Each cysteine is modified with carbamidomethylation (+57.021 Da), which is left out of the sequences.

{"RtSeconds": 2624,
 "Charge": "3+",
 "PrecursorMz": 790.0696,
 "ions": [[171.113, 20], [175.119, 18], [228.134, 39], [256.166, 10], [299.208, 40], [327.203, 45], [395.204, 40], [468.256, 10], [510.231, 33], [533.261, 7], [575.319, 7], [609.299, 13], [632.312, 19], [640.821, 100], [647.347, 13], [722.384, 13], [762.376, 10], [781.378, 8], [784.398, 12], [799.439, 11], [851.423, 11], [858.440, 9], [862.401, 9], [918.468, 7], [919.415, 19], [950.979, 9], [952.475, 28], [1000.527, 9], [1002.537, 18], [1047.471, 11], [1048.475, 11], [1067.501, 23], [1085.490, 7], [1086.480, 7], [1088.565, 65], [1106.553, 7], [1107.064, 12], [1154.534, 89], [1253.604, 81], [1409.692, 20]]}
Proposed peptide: RPVDADRAAAAADPQAFWAAAAR
Conf.: 60%
Other candidates: another sequence or form, probability 40%
Precursor neutral mass: 2367.187 Da
Annotated peaks: 175.119 = y1, 1088.565 = y10, 950.979 = y19²⁺, 1106.553 = y22²⁺, 468.256 = b4, 640.821 = b13²⁺, 632.312 = b13-NH3²⁺, 784.398 = precursor-NH3³⁺, 1107.064 = y22²⁺ M+1

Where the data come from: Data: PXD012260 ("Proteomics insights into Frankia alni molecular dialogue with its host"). This one is from Frankia alni ACN14a. Experimental condition: strain: ACN14a. Peptides were generated by digestion with trypsin. Instrument of acquisition: Q Exactive.